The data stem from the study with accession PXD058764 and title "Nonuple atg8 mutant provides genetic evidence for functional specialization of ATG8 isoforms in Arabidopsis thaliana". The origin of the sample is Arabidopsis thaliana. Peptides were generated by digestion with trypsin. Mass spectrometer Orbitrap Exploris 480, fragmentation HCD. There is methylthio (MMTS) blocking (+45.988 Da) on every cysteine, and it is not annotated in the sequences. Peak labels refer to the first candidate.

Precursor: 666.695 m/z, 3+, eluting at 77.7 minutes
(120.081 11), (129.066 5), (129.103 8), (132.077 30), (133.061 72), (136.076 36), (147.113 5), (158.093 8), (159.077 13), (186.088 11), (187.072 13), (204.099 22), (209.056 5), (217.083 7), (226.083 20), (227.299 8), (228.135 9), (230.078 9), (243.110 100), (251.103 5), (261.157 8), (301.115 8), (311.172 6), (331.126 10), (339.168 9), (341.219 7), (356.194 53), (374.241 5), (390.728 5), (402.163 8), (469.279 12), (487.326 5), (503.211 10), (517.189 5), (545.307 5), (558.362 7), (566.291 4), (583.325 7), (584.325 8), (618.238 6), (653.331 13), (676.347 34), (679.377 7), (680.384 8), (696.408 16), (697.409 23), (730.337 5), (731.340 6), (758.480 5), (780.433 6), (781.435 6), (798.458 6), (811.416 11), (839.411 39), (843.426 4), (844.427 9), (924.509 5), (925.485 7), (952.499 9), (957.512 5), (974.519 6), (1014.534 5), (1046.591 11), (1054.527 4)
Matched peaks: 129.103 y(1)-H2O, 136.076 immonium Y, 147.113 y(1), 261.157 y(2), 341.219 internal LLN, 374.241 y(3), 487.326 y(4), 545.307 b(5), 558.362 y(5), 676.347 b(6), 758.480 y(7), 811.416 a(7), 839.411 b(7), 952.499 b(8), 1046.591 y(10)
Suggested sequence: RVTTSMYLSSNSLALLNK (0.99)
PTMs: none; Chemical formula: C86H148N24O28S; Intensity explained: 23%; Cleavages seen: 10 of 17; Precursor neutral mass: 1997.063 Da; Order not fixed by the main ion series: R1-S5, S9-N11, S12-L13